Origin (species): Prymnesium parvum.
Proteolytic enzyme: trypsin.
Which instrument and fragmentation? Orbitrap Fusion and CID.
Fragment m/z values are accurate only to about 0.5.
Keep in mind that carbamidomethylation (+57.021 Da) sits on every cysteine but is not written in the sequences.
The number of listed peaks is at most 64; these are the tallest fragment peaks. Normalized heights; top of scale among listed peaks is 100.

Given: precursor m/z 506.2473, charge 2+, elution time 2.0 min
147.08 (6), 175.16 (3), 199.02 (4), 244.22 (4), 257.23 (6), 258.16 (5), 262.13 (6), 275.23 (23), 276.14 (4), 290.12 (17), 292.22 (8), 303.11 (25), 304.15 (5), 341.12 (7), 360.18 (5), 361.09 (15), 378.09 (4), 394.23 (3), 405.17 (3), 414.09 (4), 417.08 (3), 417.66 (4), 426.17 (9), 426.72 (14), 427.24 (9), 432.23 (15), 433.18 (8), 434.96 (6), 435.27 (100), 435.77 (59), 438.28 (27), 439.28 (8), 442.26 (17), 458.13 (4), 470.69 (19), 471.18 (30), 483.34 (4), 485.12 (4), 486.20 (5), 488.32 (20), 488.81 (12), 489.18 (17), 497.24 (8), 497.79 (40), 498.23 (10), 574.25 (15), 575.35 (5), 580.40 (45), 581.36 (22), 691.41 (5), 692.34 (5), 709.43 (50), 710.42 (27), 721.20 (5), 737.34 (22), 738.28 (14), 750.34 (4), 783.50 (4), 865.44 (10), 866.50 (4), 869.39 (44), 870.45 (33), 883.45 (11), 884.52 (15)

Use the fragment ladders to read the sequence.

For the precursor at m/z 506.2473 in charge state 2+, the neutral mass is 1010.480 Da.

The y series is read from the C-terminus and starts from water plus a proton (19.018):
y1 147.08: +128.06 = K/Q
y2 275.23: +128.15 = K/Q
y3 438.28: +163.05 = Y
y5 580.40: +142.12 = perhaps A + A
y6 709.43: +129.03 = E
y7 869.39: +159.96 = C(+57.02)
The last y ion falls 142.10 short of MH+, which corresponds to perhaps A + A

The b series is read from the N-terminus and starts from a proton (1.007):
b 303.11: +302.10 = an open gap
b 432.23: +129.12 = E
b 574.25: +142.02 = perhaps A + A
b 737.34: +163.09 = Y
b 865.44: +128.10 = K/Q
Gap from the last b ion to MH+ - H2O: 128.04 = K/Q

Result: <gap 142.10>CE<gap 142.02>Y(K/Q)(K/Q), incomplete where a mass is shown.

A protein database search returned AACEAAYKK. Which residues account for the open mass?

The gap of 142.10 is AA, calculated 142.074.
The gap of 142.02 is AA, calculated 142.074.
Whole peptide: calculated 1010.486 Da, measured 1010.480.

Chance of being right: 0.99
Fragment annotation:
ion	m/z
y7++	435.27
y6	709.43
y5	580.40
y7	869.39
y3	438.28
y6 isotope	710.42
b3	303.11
y2	275.23
b7	737.34
y5 isotope	581.36
y8++	470.69
b6	574.25
b4	432.23
b7 isotope	738.28
b8	865.44
precursor-H2O++	497.24
y3 isotope	439.28
y1	147.08
y2-H2O	257.23
y6-NH3	692.34
b6 isotope	575.35
y6-H2O	691.41
b5-H2O	485.12
b4-H2O	414.09
b8 isotope	866.50